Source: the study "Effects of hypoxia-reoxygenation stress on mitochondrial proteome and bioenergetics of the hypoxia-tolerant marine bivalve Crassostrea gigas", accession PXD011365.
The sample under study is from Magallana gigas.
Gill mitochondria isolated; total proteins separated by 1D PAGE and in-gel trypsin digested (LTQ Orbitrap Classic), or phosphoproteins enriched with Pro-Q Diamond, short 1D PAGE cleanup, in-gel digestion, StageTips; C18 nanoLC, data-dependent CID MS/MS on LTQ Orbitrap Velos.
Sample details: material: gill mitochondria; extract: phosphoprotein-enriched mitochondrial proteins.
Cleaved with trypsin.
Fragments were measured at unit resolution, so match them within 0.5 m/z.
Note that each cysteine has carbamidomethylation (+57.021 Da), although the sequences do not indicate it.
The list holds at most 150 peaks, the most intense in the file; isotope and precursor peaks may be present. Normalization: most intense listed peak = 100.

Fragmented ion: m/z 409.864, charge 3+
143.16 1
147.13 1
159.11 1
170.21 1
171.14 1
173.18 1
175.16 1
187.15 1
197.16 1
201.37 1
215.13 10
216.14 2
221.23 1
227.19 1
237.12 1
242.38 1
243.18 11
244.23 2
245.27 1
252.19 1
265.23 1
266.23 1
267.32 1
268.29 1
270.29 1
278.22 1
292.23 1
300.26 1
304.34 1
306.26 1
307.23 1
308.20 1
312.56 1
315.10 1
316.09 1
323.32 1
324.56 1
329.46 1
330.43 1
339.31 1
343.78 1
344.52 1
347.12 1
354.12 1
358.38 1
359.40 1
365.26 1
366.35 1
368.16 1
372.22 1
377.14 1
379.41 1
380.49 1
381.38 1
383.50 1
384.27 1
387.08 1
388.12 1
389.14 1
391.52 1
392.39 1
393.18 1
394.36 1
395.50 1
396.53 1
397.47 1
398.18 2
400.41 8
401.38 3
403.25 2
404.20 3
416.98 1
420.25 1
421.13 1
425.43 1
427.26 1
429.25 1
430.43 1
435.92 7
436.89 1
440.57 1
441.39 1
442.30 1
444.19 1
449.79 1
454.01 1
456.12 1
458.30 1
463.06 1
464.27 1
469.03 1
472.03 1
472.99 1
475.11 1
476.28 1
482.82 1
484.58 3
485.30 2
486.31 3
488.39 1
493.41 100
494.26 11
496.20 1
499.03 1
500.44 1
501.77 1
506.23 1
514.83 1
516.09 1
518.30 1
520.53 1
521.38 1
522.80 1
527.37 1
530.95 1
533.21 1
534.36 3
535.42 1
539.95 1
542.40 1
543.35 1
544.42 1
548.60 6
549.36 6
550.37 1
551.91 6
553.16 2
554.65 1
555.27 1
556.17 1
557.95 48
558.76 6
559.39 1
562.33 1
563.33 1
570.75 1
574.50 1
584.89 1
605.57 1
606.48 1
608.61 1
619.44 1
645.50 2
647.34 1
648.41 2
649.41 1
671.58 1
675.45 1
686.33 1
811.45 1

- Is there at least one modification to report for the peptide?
  No modifications to list.

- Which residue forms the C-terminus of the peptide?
  Arginine, written R.

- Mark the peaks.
  a2 (215.13), b2 (243.18), y6++ (400.41), parent-H2O+++ (404.20), y7++ (435.92), y8++ (493.41), y9++ (557.95)

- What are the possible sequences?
  IEDALMNHER
Confidence: 0.99

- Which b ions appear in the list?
  b2.

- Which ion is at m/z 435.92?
  The peak at m/z 435.92 is y7++: the last 7 residues (ALMNHER), charge 2+.

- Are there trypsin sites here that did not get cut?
  The peptide contains none.